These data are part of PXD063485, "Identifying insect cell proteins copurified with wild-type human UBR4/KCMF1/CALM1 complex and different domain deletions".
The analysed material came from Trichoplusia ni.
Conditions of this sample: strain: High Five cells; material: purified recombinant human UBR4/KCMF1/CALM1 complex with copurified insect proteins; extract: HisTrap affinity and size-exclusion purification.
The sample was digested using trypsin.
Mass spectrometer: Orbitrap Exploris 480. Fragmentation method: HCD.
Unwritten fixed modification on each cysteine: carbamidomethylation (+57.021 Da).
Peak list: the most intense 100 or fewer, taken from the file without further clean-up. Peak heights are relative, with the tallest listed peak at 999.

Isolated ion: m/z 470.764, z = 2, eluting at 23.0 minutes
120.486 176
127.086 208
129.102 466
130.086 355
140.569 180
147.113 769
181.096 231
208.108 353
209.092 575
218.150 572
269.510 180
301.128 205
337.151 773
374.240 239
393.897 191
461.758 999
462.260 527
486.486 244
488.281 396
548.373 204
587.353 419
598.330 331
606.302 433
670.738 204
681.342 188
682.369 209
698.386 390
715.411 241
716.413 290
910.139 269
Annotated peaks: y1 +K = 147.113 | y2 +A = 218.150 | y4 +GV = 374.240 | y5 +N = 488.281 | y6 +V = 587.353 | y7 +Q = 715.411 | y1-H2O = 129.102 | y1-NH3 = 130.086 | y7-NH3 = 698.386 | b2-H2O = 208.108 | b2-NH3 = 209.092 | b3-NH3 = 337.151 | b6-H2O = 606.302 | prec-H2O²⁺ = 461.758 | prec-H2O²⁺ iso1 = 462.260
Proposed sequence: QPQVNGVAK
Match confidence: 0.99
Next best: -
Formula: C40H69N13O13 | Monoisotopic mass: 939.5138 Da | Residues the ladder does not order: Q1-P2, G6-V7